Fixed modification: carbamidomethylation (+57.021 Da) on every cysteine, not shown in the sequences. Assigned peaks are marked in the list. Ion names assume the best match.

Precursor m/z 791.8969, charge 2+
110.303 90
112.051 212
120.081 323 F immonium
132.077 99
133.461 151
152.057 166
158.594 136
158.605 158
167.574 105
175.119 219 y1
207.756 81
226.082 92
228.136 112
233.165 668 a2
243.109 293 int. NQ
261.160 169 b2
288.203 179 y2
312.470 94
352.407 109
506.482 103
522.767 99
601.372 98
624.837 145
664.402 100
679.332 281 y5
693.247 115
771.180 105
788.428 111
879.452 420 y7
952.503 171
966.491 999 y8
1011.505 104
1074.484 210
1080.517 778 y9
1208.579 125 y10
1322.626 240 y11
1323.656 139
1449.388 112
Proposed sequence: LFNQNSSLFDEIR
Conf.: 0.99
Mods: none
Precursor error: +0.3 ppm
Share of listed intensity explained: 59%
Bonds covered: 8 of 12
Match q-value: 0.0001
Protein's organism: Escherichia coli
Neutral mass: 1581.779 Da
Order not shown by the fragments: L1-F2, S7-L8, F9-E11

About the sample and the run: The origin of the sample is Escherichia coli. Sample conditions: strain: chi1488 (minicell-producing); material: minicells (cell poles); extract: anti-GFP pull-down of MS2-GFP-bound RNA, on-bead tryptic digest. Cleavage enzyme: trypsin. Instrument for these spectra: Q Exactive Plus. The software merged each recognised isotope cluster into one peak at charge 1.